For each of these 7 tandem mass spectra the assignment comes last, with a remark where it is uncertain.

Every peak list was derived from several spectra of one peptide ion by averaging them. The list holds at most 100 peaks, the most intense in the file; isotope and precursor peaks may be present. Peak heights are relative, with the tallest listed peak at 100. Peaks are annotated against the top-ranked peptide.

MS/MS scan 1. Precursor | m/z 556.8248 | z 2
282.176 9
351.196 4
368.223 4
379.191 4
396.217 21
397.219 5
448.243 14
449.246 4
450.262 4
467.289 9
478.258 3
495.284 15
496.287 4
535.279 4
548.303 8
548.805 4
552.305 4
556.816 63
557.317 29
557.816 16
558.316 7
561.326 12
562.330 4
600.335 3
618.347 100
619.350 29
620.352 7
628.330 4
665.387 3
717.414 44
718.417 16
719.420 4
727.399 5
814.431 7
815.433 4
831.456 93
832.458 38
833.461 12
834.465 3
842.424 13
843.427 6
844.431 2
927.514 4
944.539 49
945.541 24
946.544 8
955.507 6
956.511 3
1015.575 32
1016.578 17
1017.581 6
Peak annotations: 448.24 = y4, 561.33 = y5 +I, 618.35 = y6 +G, 717.41 = y7 +V, 831.46 = y8 +N, 944.54 = y9 +I, 1015.58 = y10 +A, 282.18 = b3 +PAI, 396.22 = b4 +N, 495.28 = b5 +V, 552.31 = b6 +G, 665.39 = b7 +I, 600.34 = y6-H2O, 814.43 = y8-NH3, 927.51 = y9-NH3, 379.19 = b4-NH3, 478.26 = b5-NH3, 535.28 = b6-NH3, 368.22 = a4, 467.29 = a5, 548.30 = parent-NH3++, 556.82 = parent++, 397.22 = b4 13C, 449.25 = y4 13C, 496.29 = b5 13C, 548.81 = parent-NH3++ 13C, 557.32 = parent++ 13C, 557.82 = parent++ 13C2, 558.32 = parent++ 13C3, 562.33 = y5 13C, 619.35 = y6 13C, 620.35 = y6 13C2, 718.42 = y7 13C, 719.42 = y7 13C2, 815.43 = y8-NH3 13C, 832.46 = y8 13C, 833.46 = y8 13C2, 834.47 = y8 13C3, 945.54 = y9 13C, 946.54 = y9 13C2, 1016.58 = y10 13C, 1017.58 = y10 13C2
Likeliest peptide: PAINVGISVSR
Reliability: toss-up
Other possibilities: PAINVGLSVSR [toss-up]

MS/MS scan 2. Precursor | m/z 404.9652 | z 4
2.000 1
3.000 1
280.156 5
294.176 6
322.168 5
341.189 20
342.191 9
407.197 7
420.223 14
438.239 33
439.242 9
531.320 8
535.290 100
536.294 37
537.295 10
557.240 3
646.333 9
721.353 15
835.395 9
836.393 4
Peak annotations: 341.19 = y3 +HGK, 438.24 = y4 +P, 535.29 = y5 +P, 721.35 = y7 +GE, 835.40 = y9 +GG, 420.22 = y4-H2O, 342.19 = y3 13C, 439.24 = y4 13C, 536.29 = y5 13C, 537.30 = y5 13C2, 836.39 = y9 13C
Likeliest peptide: NLKPISEGGGEPPHGK
Reliability: very likely
Other possibilities: none close
Modified residues: none

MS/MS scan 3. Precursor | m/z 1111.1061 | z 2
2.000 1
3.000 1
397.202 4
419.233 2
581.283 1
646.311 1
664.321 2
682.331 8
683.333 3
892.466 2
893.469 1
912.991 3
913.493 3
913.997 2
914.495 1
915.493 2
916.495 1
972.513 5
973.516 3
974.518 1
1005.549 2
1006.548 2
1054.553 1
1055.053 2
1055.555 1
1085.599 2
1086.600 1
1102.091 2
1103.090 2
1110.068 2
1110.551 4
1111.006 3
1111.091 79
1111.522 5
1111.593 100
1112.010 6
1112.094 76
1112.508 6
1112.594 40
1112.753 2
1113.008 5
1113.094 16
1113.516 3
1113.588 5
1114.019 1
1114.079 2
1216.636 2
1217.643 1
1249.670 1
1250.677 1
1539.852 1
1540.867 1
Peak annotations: 419.23 = y3 +PFR, 915.49 = y9, 972.51 = y10 +G, 1085.60 = y11 +I, 1216.64 = y12 +M, 1539.85 = y15 +PII, 912.99 = y18++ +PST, 1054.55 = y21++ +PAD, 397.20 = b4, 581.28 = b6 +PS, 682.33 = b7 +T, 892.47 = b9 +PI, 1005.55 = b10 +I, 1249.67 = b12 +MI, 664.32 = b7-H2O, 1102.09 = parent-H2O++, 1111.09 = parent++, 683.33 = b7 13C, 893.47 = b9 13C, 913.49 = y18++ 13C, 914.00 = y18++ 13C2, 914.50 = y18++ 13C3, 916.50 = y9 13C, 973.52 = y10 13C, 974.52 = y10 13C2, 1006.55 = b10 13C, 1055.05 = y21++ 13C, 1055.56 = y21++ 13C2, 1086.60 = y11 13C, 1111.59 = parent++ 13C, 1112.09 = parent++ 13C2, 1112.59 = parent++ 13C3, 1217.64 = y12 13C, 1250.68 = b12 13C, 1540.87 = y15 13C
Likeliest peptide: LPADPSTPIIMIGPGTGLAPFR
Reliability: very likely
Other possibilities: none close
Modified residues: none

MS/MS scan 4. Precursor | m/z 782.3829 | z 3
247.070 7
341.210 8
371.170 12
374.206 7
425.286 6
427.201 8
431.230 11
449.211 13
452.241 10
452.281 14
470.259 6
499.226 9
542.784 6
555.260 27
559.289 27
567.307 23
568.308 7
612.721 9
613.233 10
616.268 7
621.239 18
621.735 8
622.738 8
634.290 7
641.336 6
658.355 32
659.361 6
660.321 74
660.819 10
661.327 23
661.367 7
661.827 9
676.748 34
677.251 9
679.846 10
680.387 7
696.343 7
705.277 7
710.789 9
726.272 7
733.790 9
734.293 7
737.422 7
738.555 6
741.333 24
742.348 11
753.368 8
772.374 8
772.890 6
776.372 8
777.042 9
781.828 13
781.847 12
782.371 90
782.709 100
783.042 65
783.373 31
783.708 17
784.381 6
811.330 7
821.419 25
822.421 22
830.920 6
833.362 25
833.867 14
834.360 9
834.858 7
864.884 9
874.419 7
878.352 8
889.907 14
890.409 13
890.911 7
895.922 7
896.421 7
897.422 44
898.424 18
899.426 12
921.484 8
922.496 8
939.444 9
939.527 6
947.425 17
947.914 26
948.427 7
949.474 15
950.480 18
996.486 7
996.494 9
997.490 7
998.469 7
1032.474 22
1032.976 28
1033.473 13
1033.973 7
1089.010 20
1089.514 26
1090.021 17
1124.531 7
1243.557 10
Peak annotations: 427.20 = y3 +HDR, 555.26 = y4 +Q, 741.33 = y5 +W, 371.17 = y5++, 897.42 = y7 +GV, 449.21 = y7++, 996.49 = y8 +V, 1243.56 = y10 +SC[+57.0215], 833.36 = y14++, 889.91 = y15++ +L, 947.43 = y16++ +D, 1032.47 = y18++ +GI, 1089.01 = y19++ +I, 1124.53 = y20++ +A, 452.28 = b5, 567.31 = b6 +D, 680.39 = b7 +L, 737.42 = b8 +G, 921.48 = b10-H2O, 776.37 = parent-H2O+++, 782.37 = parent+++, 568.31 = b6 13C, 742.35 = y5 13C, 782.71 = parent+++ 13C, 783.04 = parent+++ 13C2, 783.37 = parent+++ 13C3, 833.87 = y14++ 13C, 834.36 = y14++ 13C2, 834.86 = y14++ 13C3, 890.41 = y15++ 13C, 890.91 = y15++ 13C2, 898.42 = y7 13C, 899.43 = y7 13C2, 922.50 = b10-H2O 13C, 947.91 = y16++ 13C, 948.43 = y16++ 13C2, 997.49 = y8 13C, 1032.98 = y18++ 13C, 1033.47 = y18++ 13C2, 1033.97 = y18++ 13C3, 1089.51 = y19++ 13C, 1090.02 = y19++ 13C2
Likeliest peptide: PAIGIDLGTTYSC[+57.0215]VGVWQHDR
Reliability: near certain
Other possibilities: none close
Modified residues: carbamidomethylation on C13

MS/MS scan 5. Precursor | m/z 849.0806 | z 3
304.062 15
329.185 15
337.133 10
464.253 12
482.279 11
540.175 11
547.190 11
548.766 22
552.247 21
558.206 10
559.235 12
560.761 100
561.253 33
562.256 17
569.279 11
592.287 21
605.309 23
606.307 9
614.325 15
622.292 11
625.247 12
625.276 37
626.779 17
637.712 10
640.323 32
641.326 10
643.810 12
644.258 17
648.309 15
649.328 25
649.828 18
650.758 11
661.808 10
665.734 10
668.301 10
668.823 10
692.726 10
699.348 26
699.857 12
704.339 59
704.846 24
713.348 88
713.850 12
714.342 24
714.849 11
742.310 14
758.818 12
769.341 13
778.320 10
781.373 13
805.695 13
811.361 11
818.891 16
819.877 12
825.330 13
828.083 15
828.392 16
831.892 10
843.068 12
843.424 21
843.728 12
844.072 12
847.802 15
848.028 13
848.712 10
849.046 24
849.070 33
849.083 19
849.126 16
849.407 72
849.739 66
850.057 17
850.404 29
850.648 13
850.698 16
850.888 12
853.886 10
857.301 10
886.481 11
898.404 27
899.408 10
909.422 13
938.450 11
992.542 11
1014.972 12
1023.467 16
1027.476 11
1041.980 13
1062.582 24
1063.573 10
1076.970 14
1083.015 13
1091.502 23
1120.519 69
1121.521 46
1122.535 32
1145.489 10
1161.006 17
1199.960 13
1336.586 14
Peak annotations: 464.25 = y4, 909.42 = y9, 1023.47 = y10 +N, 1120.52 = y11 +P, 560.76 = y11++, 625.28 = y12++ +E, 1336.59 = y13 +S, 742.31 = y14++ +M[+15.9949], 898.40 = y18++, 1062.58 = b11, 605.31 = b12++ +M[+15.9949], 713.35 = b14++ +SE, 818.89 = b16++ +PN, 552.25 = y11-NH3++, 1014.97 = y20-NH3++, 704.34 = b14-H2O++, 853.89 = b17-NH3++, 843.07 = parent-H2O+++, 849.07 = parent+++, 558.21 = PNSGSD internal, 561.25 = y11++ 13C, 704.85 = b14-H2O++ 13C, 713.85 = b14++ 13C, 849.41 = parent+++ 13C, 849.74 = parent+++ 13C2, 1063.57 = b11 13C, 1121.52 = y11 13C, 1122.54 = y11 13C2
Likeliest peptide: LISGEHIGALAM[+15.9949]SEPNSGSDVVSMK
Reliability: very likely
Other possibilities: none close
Modified residues: oxidation on M12

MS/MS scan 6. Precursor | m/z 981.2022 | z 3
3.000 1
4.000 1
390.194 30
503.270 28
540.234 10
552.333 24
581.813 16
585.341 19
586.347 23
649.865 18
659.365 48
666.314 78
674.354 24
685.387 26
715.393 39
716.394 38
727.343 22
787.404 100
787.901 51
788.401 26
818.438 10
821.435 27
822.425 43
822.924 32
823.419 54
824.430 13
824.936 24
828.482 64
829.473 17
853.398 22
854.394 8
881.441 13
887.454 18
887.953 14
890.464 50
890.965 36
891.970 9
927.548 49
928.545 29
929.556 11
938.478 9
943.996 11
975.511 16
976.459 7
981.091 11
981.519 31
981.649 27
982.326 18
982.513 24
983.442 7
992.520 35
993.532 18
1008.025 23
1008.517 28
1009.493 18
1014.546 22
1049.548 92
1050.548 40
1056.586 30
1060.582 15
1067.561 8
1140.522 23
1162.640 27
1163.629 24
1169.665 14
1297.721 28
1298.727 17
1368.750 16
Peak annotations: 390.19 = y3 +N[+0.9840]QK, 503.27 = y4 +L, 659.37 = y6 +GV, 822.43 = y7 +Y, 992.52 = y9 +GI, 1049.55 = y10 +G, 1162.64 = y11 +L, 581.81 = y11++, 674.35 = y13++ +NA, 787.40 = y15++ +PE, 1008.03 = y19++, 552.33 = b5, 715.39 = b6 +Y, 828.48 = b7 +L, 927.55 = b8 +V, 1056.59 = b9 +E, 1169.67 = b10 +I, 1297.72 = b11 +Q, 1368.75 = b12 +A, 975.51 = parent-NH3+++, 787.90 = y15++ 13C, 788.40 = y15++ 13C2, 829.47 = b7 13C, 928.55 = b8 13C, 929.56 = b8 13C2, 993.53 = y9 13C, 1008.52 = y19++ 13C, 1050.55 = y10 13C, 1163.63 = y11 13C, 1298.73 = b11 13C
Likeliest peptide: LLEPVYLVEIQAPENALGGIYGVLN[+0.9840]QK
Reliability: likely
Other possibilities: LLEPVYLVEIQAPENALGGIYGVLNQ[+0.9840]K [long shot]

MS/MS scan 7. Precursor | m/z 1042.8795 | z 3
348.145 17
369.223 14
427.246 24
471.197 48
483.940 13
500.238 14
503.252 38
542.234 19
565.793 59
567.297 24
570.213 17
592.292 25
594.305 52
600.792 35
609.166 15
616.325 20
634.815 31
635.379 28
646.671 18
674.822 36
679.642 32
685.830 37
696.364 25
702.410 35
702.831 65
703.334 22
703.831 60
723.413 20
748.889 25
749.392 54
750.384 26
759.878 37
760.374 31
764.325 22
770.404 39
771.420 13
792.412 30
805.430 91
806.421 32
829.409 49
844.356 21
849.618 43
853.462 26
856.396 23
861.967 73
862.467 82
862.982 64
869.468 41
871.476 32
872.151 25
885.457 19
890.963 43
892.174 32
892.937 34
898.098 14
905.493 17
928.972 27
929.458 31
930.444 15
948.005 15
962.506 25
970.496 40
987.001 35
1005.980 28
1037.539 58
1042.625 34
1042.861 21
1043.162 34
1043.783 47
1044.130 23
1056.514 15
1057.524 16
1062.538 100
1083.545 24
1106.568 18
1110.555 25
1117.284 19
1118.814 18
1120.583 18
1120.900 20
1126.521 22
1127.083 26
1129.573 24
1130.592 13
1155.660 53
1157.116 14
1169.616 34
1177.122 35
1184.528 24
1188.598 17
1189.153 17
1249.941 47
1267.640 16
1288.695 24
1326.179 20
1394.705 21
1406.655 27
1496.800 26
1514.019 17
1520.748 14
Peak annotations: 592.29 = y6, 792.41 = y8 +SL, 905.49 = y9 +L, 962.51 = y10 +G, 1130.59 = y12 +PA, 565.79 = y12++, 594.31 = y13++ +G, 702.83 = y15++ +GC[+57.0215], 856.40 = b8, 1056.51 = b10 +TV, 1169.62 = b11 +L, 1496.80 = b14 +DLV, 503.25 = y5-H2O, 750.38 = y16-H2O++, 970.50 = y20-H2O++, 1127.08 = y23-H2O++, 1406.66 = y28-NH3++, 1267.64 = b12-NH3, 1042.86 = parent+++, 703.33 = y15++ 13C, 1057.52 = b10 13C
Likeliest peptide: LSPISDENTVLDLVIIGC[+57.0215]GPAGLSLASESAK
Reliability: very likely
Other possibilities: none close
Modified residues: carbamidomethylation on C18

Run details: Sampled organism(s): Zea mays. The spectra were recorded with CID fragmentation.